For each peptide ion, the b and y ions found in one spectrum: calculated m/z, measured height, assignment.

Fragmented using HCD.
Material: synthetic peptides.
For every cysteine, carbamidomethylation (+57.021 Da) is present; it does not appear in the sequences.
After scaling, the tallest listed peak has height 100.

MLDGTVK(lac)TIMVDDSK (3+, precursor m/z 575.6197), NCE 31
147.11|29 "y1"
234.14|44 "y2"
245.13|33 "b2"
347.66|1 "y6++"
349.17|18 "y3"
360.16|9 "b3"
404.20|4 "y7++"
409.21|8 "b7++"
417.18|3 "b4"
459.73|1 "b8++"
464.20|25 "y4"
518.23|14 "b5"
554.78|1 "y9++"
563.27|30 "y5"
617.30|14 "b6"
654.84|1 "y11++"
694.31|100 "y6"
807.39|28 "y7"
817.41|5 "b7"
908.44|42 "y8"
1031.54|1 "b9"
1108.56|8 "y9"

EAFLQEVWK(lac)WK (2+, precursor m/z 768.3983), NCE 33
147.11|27 "y1"
201.09|100 "b2"
333.19|66 "y2"
348.16|67 "b3"
461.24|7 "b4"
533.31|85 "y3"
589.30|4 "b5"
718.34|4 "b6"
719.39|92 "y4"
817.41|12 "b7"
818.46|56 "y5"
947.50|85 "y6"
1003.49|4 "b8"
1075.56|63 "y7"
1188.64|41 "y8"
1335.71|10 "y9"

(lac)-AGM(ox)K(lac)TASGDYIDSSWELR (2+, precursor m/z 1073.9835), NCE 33
175.12|91 "y1"
288.20|72 "y2"
777.39|65 "y6"
892.42|49 "y7"
1005.50|41 "y8"
1168.56|49 "y9"
1340.61|100 "y11"

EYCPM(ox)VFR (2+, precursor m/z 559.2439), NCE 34
175.12|46 "y1"
293.11|8 "b2"
322.19|18 "y2"
333.18|38 "y5++"
421.26|16 "y3"
568.29|11 "y4"
665.34|100 "y5"

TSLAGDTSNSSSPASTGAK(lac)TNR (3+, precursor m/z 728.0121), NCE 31
175.12|32 "y1"
189.09|39 "b2"
289.16|21 "y2"
295.67|1 "y4++"
302.17|33 "b3"
359.70|17 "y6++"
373.21|37 "b4"
390.21|43 "y3"
410.22|16 "y7++"
430.23|9 "b5"
537.78|48 "y10++"
545.26|9 "b6"
581.30|14 "y11++"
590.33|35 "y4"
624.81|4 "y12++"
646.30|3 "b7"
661.36|29 "y5"
718.38|100 "y6"
733.34|7 "b8"
819.39|2 "y16++"
819.43|36 "y7"
906.46|88 "y8"
934.41|8 "b10"
947.44|5 "b20++"
977.50|22 "y9"
1021.44|1 "b11"
1074.55|87 "y10"
1108.48|5 "b12"
1161.59|2 "y11"
1248.62|16 "y12"
1335.65|4 "y13"
1449.69|1 "y14"

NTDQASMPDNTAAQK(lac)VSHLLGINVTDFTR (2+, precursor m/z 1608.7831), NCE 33
175.12|29 "y1"
216.10|32 "b2"
276.17|12 "y2"
331.12|11 "b3"
423.24|100 "y3"
459.18|19 "b4"
530.22|20 "b5"
538.26|19 "y4"
617.25|15 "b6"
639.31|29 "y5"
738.38|17 "y6"
748.29|6 "b7"
852.42|68 "y7"
965.51|15 "y8"
986.04|4 "y17++"
1021.56|2 "y18++"
1022.53|99 "y9"
1129.10|6 "y20++"
1135.61|71 "y10"
1235.14|9 "y22++"
1248.69|49 "y11"
1300.66|2 "y23++"
1385.75|31 "y12"
1472.79|60 "y13"
1571.85|23 "y14"
1771.97|11 "y15"
1900.03|5 "y16"
1971.07|7 "y17"